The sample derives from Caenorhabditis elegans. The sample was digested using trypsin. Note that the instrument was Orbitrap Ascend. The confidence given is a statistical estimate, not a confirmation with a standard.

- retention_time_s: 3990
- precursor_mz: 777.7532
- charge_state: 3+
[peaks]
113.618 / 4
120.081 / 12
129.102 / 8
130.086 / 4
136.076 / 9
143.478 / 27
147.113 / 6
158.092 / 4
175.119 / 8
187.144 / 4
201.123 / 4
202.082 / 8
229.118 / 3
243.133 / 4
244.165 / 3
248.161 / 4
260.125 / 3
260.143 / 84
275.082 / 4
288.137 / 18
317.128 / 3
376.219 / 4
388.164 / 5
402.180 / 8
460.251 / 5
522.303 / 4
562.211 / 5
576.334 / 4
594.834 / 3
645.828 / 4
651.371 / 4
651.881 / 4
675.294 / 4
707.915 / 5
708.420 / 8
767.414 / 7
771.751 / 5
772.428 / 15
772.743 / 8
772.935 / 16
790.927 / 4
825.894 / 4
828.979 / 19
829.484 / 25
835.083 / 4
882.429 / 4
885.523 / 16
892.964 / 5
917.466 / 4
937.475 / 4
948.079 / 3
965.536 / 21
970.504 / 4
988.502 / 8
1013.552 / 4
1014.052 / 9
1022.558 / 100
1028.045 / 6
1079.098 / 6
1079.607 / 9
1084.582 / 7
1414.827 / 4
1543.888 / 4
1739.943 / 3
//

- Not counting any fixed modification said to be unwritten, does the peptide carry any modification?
  Yes. Mods: carbamylation on the N-terminus and carbamidomethylation on C4.

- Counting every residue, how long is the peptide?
  20 residues.

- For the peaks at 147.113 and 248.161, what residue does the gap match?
  gap=101.048; residue=threonine (T); residue mass=101.048

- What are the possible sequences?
  [Carbamyl]-MINC[Carbamidomethyl]LLELLELRVDTVAGTK, strong

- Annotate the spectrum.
  129.10 y1-H2O | 130.09 y1-NH3 | 147.11 y1 | 201.12 int(TV) | 243.13 int(LE) | 248.16 y2 | 260.14 a2 | 275.08 int(NC[Carbamidomethyl]) | 288.14 b2 | 376.22 y4 | 388.16 int(INC[Carbamidomethyl]) | 402.18 b3 | 562.21 b4 | 576.33 y6 | 594.83 y11^2 | 651.37 y12^2 | 675.29 b5 | 707.92 y13^2 | 708.42 y13^2 isotope | 771.75 prec-H2O^3 | 828.98 y15^2 | 829.48 y15^2 isotope | 885.52 y16^2 | 965.54 y17^2 | 1013.55 y18-H2O^2 | 1022.56 y18^2 | 1079.10 y19^2 | 1079.61 y19^2 isotope | 1414.83 y13

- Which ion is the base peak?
  What appears at m/z 1022.558 is y18^2, namely the last 18 residues (NCLLELLELRVDTVAGTK), charge 2+.

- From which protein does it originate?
  Condensin complex subunit 1 (dpy-28, Q9U2M1), residues 208 to 227.